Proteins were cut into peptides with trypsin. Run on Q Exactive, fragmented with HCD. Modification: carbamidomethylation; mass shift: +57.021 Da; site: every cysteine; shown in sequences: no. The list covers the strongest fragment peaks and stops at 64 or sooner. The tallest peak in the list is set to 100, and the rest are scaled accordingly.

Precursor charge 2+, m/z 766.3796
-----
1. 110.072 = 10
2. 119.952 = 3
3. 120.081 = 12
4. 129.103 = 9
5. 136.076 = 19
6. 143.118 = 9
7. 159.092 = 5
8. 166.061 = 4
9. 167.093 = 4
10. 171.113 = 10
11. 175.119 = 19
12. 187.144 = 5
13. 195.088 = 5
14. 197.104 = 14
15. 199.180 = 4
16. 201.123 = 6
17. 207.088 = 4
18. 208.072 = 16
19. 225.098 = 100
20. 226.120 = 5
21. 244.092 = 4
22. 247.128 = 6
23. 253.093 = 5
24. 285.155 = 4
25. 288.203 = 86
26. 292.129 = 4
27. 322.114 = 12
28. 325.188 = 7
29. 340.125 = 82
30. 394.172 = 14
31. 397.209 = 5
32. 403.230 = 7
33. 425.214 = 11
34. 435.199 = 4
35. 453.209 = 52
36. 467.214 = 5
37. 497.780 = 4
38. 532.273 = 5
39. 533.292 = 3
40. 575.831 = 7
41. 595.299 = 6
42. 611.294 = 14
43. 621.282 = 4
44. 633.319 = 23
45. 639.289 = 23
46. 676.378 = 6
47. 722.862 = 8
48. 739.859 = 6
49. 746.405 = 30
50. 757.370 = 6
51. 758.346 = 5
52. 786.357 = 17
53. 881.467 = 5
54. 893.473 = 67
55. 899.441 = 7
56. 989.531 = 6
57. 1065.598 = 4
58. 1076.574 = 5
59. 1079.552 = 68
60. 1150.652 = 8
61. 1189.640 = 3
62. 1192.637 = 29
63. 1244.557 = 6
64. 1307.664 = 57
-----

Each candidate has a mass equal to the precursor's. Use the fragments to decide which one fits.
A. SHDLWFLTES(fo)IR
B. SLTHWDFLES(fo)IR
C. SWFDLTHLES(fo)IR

Best fit: A

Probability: 0.90
Ion assignments:
m/z 110.07: Imm-H
m/z 120.08: Imm-F
m/z 159.09: Imm-W
m/z 175.12: y1
m/z 197.10: a2
m/z 207.09: b2-H2O
m/z 225.10: b2
m/z 253.09: HD internal
m/z 288.20: y2
m/z 322.11: b3-H2O
m/z 340.13: b3
m/z 403.23: y3
m/z 425.21: a4
m/z 435.20: b4-H2O
m/z 453.21: b4
m/z 532.27: y4
m/z 611.29: a5
m/z 621.28: b5-H2O
m/z 633.32: y5
m/z 639.29: b5
m/z 722.86: y11++
m/z 746.41: y6
m/z 757.37: precursor-H2O++
m/z 786.36: b6
m/z 893.47: y7
m/z 899.44: b7
m/z 1079.55: y8
m/z 1192.64: y9
m/z 1244.56: b10
m/z 1307.66: y10